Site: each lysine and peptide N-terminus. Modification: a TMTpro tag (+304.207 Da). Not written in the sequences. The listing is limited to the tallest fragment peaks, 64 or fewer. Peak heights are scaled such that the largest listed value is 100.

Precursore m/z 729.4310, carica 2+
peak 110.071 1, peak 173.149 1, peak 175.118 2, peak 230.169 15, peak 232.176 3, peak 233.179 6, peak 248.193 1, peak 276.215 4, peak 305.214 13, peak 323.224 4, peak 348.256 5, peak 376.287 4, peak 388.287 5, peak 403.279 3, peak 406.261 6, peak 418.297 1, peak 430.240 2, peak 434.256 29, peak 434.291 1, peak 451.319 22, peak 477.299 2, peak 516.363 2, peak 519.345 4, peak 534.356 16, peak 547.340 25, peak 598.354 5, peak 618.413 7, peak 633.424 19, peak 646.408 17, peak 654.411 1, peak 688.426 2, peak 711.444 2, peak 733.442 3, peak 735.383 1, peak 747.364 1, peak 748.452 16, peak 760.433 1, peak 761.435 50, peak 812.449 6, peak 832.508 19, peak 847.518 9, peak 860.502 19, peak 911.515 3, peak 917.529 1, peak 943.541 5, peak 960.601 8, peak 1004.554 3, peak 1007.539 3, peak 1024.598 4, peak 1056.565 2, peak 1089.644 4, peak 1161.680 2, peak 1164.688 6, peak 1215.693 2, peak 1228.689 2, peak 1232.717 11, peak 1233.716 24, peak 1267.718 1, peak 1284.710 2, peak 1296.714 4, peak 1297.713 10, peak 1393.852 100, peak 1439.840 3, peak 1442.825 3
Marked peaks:
y1	451.32
y2	598.35
y4	812.45
y5	911.52
y6	1024.60
b1	434.26
b2	547.34
b3	646.41
b4	761.44
b5	860.50
b6	1007.54
y1-NH3	434.29
y2-CH4SO	534.36
y3-CH4SO	633.42
y4-CH4SO	748.45
y5-CH4SO	847.52
y6-CH4SO	960.60
b6-CH4SO	943.54
a1	406.26
a2	519.35
a3	618.41
a4	733.44
a5	832.51
intact tag	305.21
Likeliest peptide: ELVDVM[Oxidation]K
Confidence: very high, 99%
Molecular formula: C52[13C]14H114N10[15N]4O19S
Theoretical neutral mass: 1456.8456 Da
Bonds covered: 6 of 6
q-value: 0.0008
Source protein: Inositol 1,4,5-trisphosphate-gated calcium channel ITPR2 (Itpr2, Q9Z329)
Observed mass: 1456.847 Da
Residues the ladder does not order: none

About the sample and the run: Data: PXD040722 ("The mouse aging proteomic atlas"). organism=Mus musculus. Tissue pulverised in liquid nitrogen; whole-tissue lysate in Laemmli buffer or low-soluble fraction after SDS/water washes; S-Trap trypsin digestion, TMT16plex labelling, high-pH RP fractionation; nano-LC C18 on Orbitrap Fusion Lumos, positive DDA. Sample details: strain: C57BL/6J; genotype: wild type; mixed in run: ages 6, 15, 24 and 30 months. Cleavage enzyme: trypsin. Mass spectrometer used: Orbitrap Fusion Lumos.